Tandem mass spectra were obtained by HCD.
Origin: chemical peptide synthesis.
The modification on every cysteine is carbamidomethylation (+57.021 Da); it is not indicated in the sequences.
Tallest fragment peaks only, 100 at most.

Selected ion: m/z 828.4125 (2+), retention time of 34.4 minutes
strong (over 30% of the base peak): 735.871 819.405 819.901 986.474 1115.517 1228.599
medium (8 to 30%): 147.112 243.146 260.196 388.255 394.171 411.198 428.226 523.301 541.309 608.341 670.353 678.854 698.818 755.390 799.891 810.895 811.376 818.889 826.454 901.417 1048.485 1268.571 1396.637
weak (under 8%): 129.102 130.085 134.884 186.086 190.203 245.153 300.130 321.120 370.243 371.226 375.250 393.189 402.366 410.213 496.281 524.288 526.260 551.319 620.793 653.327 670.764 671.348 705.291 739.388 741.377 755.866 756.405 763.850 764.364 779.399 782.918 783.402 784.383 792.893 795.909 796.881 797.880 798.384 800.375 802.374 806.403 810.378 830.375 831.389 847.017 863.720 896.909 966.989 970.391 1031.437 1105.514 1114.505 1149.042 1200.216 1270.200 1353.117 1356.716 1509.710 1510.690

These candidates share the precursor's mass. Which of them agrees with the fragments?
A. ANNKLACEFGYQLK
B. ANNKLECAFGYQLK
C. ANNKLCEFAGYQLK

B, namely ANNKLECAFGYQLK.

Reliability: confident, 99%
Peak labels:
mz,ion
129.102,y1-H2O
130.085,y1-NH3
147.112,y1
186.086,b2
243.146,int(NK)
260.196,y2
300.130,b3
370.243,y3-H2O
371.226,y3-NH3
388.255,y3
410.213,b4-H2O
411.198,b4-NH3
428.226,b4
523.301,b5-H2O
524.288,b5-NH3
541.309,b5
551.319,y4
608.341,y5
653.327,b6-NH3
670.353,b6
678.854,y11++
698.818,b12++
735.871,y12++
784.383,y13-NH3++
792.893,y13++
819.405,parent-H2O++
819.901,parent-NH3++
826.454,y7
830.375,b7
901.417,b8
986.474,y8
1048.485,b9
1105.514,b10
1115.517,y9
1228.599,y10
1268.571,b11
1396.637,b12
1509.710,b13